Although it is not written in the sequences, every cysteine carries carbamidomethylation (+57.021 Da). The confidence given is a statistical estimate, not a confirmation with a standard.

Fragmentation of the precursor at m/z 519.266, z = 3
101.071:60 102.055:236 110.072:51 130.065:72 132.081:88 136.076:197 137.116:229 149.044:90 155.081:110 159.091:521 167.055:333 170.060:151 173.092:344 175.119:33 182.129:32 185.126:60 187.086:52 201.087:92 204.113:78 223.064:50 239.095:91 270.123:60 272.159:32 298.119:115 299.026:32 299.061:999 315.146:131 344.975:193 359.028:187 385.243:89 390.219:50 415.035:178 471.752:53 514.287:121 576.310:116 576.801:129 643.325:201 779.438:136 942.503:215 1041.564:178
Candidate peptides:
1. AEWQVYK[+8.0142]EEISR[+10.0083], probability 99%
Calculated mass: 1554.7797 Da
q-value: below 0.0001
Protein match: Transcription factor A, mitochondrial (TFAM, Q00059)
Residues: 105-116
Organism: Homo sapiens
Neutral mass: 1554.776 Da
Order not fixed by the main ion series: A1-E2, W3-Q4
Peaks accounted for: 101.071 Imm-Q | 102.055 Imm-E | 136.076 Imm-Y | 159.091 Imm-W | 173.092 a2+ | 185.126 y1+ | 201.087 b2+ | 272.159 y2+ | 315.146 int WQ | 385.243 y3+ | 390.219 y6++ | 471.752 y7++ | 514.287 y4+ | 576.310 y9-H2O++ | 576.801 y9-NH3++ | 643.325 y5+ | 779.438 y6+ | 942.503 y7+ | 1041.564 y8+

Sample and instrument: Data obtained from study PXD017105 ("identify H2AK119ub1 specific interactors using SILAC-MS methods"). This sample is of Homo sapiens origin. Conditions of this sample: strain: HEK293T; material: nuclear extract pull-down; extract: mononucleosome pull-down, in-gel digest; bait: H2AK119ub1 mononucleosome and unmodified H2A mononucleosome mixed. The protease here was trypsin. The instrument was Q Exactive, and the fragmentation method was HCD.